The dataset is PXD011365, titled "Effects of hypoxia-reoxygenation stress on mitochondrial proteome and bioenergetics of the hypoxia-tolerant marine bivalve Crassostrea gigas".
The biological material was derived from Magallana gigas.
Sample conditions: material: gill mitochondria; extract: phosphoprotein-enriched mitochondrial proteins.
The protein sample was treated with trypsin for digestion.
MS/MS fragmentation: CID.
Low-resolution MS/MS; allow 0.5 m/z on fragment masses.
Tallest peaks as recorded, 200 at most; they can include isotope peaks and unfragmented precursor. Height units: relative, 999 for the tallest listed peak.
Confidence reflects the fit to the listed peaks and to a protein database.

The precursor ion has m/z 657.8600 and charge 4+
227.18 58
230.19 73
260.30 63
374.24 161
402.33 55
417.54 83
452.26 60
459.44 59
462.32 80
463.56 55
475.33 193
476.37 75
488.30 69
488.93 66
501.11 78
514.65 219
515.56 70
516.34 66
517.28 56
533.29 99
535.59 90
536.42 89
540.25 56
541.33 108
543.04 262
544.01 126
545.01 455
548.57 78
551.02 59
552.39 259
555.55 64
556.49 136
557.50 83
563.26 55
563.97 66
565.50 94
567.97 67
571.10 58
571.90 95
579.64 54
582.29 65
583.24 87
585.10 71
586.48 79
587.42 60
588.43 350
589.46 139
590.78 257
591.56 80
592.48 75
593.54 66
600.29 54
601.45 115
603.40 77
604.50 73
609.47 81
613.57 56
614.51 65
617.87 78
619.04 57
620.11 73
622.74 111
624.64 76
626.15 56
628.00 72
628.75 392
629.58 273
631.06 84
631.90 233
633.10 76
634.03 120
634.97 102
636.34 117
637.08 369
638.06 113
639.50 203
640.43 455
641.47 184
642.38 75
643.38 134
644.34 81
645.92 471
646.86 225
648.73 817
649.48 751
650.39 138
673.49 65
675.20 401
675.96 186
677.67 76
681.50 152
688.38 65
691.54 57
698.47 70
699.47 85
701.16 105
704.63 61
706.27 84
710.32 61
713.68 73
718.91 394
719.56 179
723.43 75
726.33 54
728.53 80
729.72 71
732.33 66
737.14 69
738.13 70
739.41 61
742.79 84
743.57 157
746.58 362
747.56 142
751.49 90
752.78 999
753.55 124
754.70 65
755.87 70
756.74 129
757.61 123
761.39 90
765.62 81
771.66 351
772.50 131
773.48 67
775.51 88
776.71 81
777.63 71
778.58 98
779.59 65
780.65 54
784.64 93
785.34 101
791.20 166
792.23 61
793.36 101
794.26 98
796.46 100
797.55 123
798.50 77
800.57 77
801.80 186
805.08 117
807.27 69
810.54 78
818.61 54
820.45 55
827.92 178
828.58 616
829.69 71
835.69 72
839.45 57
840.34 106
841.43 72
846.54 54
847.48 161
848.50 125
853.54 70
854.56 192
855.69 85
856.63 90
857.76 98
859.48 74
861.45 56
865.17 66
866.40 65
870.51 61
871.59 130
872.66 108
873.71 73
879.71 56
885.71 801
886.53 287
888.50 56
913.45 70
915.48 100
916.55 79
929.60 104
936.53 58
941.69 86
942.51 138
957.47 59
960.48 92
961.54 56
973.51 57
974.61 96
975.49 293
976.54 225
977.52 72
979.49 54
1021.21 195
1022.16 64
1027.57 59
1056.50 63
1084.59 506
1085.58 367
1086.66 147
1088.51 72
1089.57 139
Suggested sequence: GAGPKPTPKPPGGGGPMGIDLSAITNIK 99%
PTMs: none
Molecular formula: C116H194N32O35S
Calculated monoisotopic mass: 2627.4105 Da
Precursor mass error: +0.1 ppm
Intensity explained: 18%
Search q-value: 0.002
Protein match: B-cell linker protein (CGI_10020933, K1PH40)
Residues: 396-423
Precursor neutral mass: 2627.411 Da
Peaks accounted for:
260.30 → y2
374.24 → y3
475.33 → y4
588.43 → y5
746.58 → y7
859.48 → y8
974.61 → y9
609.47 → b7
771.66 → b18^2
885.71 → b20^2
1021.21 → b23^2
718.91 → b24^3
752.78 → b25^3
628.75 → b15^2 or b21^3
476.37 → y4 M+1
589.46 → y5 M+1
747.56 → y7 M+1